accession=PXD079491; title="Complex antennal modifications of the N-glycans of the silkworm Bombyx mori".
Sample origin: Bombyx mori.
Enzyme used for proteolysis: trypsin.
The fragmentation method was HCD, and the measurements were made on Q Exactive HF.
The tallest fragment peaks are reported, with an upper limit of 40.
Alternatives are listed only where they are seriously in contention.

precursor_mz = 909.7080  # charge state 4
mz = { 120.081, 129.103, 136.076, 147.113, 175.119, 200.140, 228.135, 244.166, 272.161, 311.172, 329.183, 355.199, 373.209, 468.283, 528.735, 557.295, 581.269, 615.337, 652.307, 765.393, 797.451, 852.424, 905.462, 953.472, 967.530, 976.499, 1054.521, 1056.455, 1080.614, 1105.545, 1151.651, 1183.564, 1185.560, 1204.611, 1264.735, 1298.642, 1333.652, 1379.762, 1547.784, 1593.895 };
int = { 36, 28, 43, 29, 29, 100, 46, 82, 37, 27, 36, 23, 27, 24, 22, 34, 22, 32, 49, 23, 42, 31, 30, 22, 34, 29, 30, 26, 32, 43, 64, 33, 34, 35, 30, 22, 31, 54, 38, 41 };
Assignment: TVDNYHQLDVLVNNAGVLESGTIETTSLAQYDR
ID confidence: probable
Close rivals: none close
Molecular formula: C156H247N43O57
Calculated monoisotopic mass: 3634.7751 Da
Matched intensity: 33%
Cleavages seen: 10 of 32
Protein match: Short-chain dehydrogenease/reductase 2 (692845, Q2F651)
Taxon: Bombyx mori
Order not fixed by the main ion series: T1-V10, V12-I23, Q30-D32
Marked peaks: 136.076: imm(Y), 175.119: y1, 228.135: internal AGV, 272.161: internal GTI, 373.209: internal TSLA, 581.269: y4, 652.307: y5, 765.393: y6, 852.424: y7, 953.472: y8, 1054.521: y9, 1183.564: y10, 1185.560: b10, 1298.642: b11, 1333.652: b25-NH3 2+